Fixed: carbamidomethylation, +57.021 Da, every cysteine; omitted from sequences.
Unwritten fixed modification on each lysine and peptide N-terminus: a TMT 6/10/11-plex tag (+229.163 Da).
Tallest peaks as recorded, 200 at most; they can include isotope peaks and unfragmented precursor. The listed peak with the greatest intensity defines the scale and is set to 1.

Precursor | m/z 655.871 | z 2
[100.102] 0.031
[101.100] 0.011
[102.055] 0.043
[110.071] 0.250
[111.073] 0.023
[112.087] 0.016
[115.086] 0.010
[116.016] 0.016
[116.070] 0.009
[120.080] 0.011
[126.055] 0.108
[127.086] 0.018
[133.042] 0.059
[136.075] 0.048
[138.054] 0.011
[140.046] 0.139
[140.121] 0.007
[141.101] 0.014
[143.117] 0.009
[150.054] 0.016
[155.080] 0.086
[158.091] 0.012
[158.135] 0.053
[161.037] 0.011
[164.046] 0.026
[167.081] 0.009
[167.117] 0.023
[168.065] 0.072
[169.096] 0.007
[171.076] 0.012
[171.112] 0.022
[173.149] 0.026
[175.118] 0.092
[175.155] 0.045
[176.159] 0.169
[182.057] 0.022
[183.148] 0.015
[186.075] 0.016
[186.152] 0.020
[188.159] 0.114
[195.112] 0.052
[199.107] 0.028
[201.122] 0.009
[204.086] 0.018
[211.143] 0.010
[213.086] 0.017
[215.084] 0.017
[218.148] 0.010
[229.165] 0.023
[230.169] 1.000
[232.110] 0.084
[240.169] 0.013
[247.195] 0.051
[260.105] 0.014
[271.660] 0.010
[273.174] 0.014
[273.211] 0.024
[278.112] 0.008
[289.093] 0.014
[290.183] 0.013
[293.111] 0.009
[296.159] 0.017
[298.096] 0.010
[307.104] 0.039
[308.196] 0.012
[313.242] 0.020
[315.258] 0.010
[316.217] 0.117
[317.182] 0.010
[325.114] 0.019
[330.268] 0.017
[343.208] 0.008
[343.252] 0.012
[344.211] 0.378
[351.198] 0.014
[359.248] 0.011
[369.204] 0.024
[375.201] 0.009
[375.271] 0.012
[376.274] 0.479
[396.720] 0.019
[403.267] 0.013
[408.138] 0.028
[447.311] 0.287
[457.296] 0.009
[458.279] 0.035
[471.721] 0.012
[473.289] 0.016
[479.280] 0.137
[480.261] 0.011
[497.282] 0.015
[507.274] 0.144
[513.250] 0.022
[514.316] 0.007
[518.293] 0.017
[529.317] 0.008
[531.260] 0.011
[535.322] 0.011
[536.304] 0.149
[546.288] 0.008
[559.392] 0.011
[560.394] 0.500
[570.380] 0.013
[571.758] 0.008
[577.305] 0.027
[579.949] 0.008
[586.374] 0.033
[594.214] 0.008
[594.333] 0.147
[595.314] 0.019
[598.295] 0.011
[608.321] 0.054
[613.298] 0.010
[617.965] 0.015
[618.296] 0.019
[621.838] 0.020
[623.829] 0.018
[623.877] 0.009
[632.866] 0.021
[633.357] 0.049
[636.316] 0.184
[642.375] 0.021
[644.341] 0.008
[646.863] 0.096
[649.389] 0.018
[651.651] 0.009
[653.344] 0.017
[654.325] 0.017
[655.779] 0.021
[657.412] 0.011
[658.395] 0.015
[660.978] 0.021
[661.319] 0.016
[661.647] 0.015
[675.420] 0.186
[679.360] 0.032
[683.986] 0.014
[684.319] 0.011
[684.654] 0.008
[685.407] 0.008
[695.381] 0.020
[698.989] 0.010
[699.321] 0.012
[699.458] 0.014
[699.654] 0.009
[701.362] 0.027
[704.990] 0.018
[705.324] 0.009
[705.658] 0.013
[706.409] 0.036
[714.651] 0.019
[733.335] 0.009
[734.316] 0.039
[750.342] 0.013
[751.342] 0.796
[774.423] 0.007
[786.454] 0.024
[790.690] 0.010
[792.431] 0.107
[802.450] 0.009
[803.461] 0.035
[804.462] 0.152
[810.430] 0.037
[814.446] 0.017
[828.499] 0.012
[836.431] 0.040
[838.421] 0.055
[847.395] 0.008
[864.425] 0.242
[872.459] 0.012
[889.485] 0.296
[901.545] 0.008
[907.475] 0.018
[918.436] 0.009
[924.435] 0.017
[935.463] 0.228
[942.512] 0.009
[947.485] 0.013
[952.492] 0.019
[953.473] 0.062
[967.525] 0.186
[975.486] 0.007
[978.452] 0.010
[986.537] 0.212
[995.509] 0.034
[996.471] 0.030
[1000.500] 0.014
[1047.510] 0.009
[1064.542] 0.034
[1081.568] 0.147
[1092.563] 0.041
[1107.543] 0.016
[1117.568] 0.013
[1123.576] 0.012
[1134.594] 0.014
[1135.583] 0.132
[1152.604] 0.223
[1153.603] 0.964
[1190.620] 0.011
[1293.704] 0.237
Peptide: NYEDLAK
Conf.: confident
Mods: only the fixed ones
Monoisotopic mass: 1309.7284 Da
Intensity explained: 46%
Bond coverage: 6 of 6
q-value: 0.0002
From protein: GOLD domain-containing protein (NEMVEDRAFT_v1g185723, A7S4Z3)
Location: 122-128
Protein's organism: Nematostella vectensis
Measured neutral mass: 1309.727 Da
Order not shown by the fragments: none
Peaks accounted for: 102.055 (immonium E), 136.075 (immonium Y), 230.169 (cleaved tag), 293.111 (internal YE), 316.217 (a1), 344.211 (b1), 359.248 (y1-NH3), 376.274 (y1), 408.138 (internal YED), 447.311 (y2), 479.280 (a2), 507.274 (b2), 560.394 (y3), 608.321 (a3), 636.316 (b3), 646.863 (prec-H2O++), 657.412 (y4-H2O), 658.395 (y4-NH3), 675.420 (y4), 733.335 (b4-H2O), 734.316 (b4-NH3), 751.342 (b4), 786.454 (y5-H2O), 804.462 (y5), 836.431 (a5), 847.395 (b5-NH3), 864.425 (b5), 918.436 (b6-NH3), 935.463 (b6), 967.525 (y6)

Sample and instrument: The material is from Nematostella vectensis. Proteolytic enzyme: trypsin. Data acquired on Q Exactive.